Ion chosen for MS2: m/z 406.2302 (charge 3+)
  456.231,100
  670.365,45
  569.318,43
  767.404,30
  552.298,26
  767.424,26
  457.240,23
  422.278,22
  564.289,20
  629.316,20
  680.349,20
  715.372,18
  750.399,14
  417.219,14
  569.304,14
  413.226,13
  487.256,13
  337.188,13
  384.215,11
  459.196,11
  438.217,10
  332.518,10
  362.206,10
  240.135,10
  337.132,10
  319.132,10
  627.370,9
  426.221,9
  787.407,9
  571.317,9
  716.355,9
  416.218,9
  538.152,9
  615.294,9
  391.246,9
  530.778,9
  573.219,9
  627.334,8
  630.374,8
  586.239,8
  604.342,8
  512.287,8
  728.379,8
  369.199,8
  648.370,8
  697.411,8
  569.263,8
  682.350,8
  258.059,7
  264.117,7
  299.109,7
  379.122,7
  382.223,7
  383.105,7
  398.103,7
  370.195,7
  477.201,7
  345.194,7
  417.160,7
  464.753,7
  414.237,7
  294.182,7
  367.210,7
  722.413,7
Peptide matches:
1. GT(-18.01)VPLPTISGHR (confidence 85%)
Formula: C54H89N17O15
Theoretical neutral mass: 1215.6724 Da
Organism: Homo sapiens
Observed mass: 1215.669 Da
Order not shown by the fragments: G1-V3, G10-R12
Fragment ions:
240.135  b(3)
337.188  b(4)
369.199  y(3)
384.215  y(7)++
438.217  y(4)-H2O
456.231  y(4)
552.298  y(5)-NH3
569.318  y(5)
571.317  y(11)-H2O++
648.370  b(7)
670.365  y(6)
750.399  y(7)-NH3
767.424  y(7)

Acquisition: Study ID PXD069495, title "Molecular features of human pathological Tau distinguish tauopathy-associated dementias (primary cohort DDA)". Derived from Homo sapiens. Sample details: material: cerebral cortex; clinical group: chronic traumatic encephalopathy; extract: sarkosyl-insoluble fraction. Peptides were generated by digestion with trypsin. The data come from timsTOF Pro.